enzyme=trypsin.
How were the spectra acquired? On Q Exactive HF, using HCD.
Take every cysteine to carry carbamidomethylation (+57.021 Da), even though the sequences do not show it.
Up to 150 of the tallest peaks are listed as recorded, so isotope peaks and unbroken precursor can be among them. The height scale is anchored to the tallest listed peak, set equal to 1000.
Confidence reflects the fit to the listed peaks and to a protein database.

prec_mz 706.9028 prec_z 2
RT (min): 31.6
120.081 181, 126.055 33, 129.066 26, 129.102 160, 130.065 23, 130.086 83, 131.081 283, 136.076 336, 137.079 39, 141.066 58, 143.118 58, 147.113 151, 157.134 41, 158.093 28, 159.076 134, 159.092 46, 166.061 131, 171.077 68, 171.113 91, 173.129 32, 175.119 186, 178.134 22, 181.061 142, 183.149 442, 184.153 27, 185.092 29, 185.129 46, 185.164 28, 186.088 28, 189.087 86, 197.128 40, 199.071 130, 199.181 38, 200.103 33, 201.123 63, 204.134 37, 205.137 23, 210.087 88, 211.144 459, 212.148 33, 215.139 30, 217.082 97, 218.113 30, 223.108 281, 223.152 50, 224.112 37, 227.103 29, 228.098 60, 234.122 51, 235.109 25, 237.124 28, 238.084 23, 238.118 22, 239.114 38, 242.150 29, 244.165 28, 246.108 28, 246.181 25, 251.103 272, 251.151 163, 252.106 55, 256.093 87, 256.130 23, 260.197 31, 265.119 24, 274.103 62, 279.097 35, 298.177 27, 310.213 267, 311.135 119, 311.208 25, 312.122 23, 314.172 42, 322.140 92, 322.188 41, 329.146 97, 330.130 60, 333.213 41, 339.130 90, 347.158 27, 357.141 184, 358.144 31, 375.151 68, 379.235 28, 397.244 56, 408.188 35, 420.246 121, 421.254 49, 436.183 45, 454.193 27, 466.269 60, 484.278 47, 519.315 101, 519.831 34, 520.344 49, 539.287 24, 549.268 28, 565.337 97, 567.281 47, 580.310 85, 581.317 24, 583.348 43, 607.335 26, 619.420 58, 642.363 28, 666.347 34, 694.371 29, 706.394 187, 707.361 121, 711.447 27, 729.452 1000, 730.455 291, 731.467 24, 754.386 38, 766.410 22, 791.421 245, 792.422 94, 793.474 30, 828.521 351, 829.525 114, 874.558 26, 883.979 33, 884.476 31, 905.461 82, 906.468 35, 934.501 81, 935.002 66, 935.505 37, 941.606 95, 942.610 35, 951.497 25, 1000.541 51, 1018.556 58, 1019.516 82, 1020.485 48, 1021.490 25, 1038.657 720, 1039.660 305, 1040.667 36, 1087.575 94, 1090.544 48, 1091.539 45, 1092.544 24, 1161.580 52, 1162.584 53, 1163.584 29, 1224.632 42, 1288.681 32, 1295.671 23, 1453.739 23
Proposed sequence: ESGTPIVPIVSSVK, probability 0.99
Calculated mass: 1411.7922 Da
Precursor mass error: -0.8 ppm
Intensity explained: 40%
Cleavages seen: 11 of 13
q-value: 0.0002
Explained peaks: 147.113 (y1 +K); 246.181 (y2 +V); 333.213 (y3 +S); 420.246 (y4 +S); 519.315 (y5 +V); 729.452 (y7 +PI); 828.521 (y8 +V); 941.606 (y9 +I); 1038.657 (y10 +P); 519.831 (y10^2); 217.082 (b2 +ES); 274.103 (b3 +G); 375.151 (b4 +T); 129.102 (y1-H2O); 130.086 (y1-NH3); 711.447 (y7-H2O); 199.071 (b2-H2O); 256.093 (b3-H2O); 357.141 (b4-H2O); 454.193 (b5-H2O); 567.281 (b6-H2O); 666.347 (b7-H2O); 189.087 (a2); 246.108 (a3); 347.158 (a4); 238.118 (GTP-H2O internal); 256.130 (GTP internal); 310.213 (PIV internal); 397.244 (PIVS internal); 484.278 (PIVSS internal); 583.348 (PIVSSV internal); 619.420 (PIVPIV internal); 358.144 (b4-H2O iso1); 730.455 (y7 iso1); 829.525 (y8 iso1); 942.610 (y9 iso1); 1039.660 (y10 iso1); 1040.667 (y10 iso2)